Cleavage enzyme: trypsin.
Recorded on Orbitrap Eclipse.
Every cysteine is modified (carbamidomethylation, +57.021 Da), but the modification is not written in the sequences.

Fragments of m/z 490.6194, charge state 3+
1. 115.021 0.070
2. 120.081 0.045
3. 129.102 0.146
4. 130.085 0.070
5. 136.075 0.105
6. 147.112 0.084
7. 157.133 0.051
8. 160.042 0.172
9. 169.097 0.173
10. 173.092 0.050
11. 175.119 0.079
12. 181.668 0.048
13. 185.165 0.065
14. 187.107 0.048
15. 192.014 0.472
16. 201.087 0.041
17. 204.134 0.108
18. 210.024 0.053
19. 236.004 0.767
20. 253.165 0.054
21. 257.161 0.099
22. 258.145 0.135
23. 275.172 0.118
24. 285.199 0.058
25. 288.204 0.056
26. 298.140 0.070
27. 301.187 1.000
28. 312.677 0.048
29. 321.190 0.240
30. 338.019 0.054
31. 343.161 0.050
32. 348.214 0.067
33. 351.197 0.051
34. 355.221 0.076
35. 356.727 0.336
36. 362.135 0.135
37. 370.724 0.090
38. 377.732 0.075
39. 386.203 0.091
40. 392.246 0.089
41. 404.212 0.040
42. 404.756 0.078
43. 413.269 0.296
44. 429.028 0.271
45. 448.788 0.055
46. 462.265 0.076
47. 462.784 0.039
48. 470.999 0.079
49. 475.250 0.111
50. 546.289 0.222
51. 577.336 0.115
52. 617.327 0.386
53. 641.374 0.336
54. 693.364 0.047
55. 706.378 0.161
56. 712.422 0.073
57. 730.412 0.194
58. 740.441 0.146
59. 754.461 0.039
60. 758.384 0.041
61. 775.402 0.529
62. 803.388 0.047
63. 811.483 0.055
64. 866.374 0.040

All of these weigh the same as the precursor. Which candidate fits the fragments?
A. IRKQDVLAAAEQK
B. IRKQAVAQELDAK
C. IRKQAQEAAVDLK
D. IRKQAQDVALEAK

Option A. Totals of matched b and y ions: 12 for A, 1 for B, 1 for C and 1 for D.

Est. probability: 99%
Annotated peaks: 129.10 y1-H2O, 130.09 y1-NH3, 147.11 y1, 253.17 b2-NH3, 257.16 y2-H2O, 258.15 y2-NH3, 275.17 y2, 312.68 b5-NH3^2, 321.19 b5^2, 343.16 QDV internal, 370.72 b6^2, 386.20 y3-H2O, 404.21 y3, 462.78 b8^2, 475.25 y4, 546.29 y5, 617.33 y6, 641.37 b5, 730.41 y7, 740.44 b6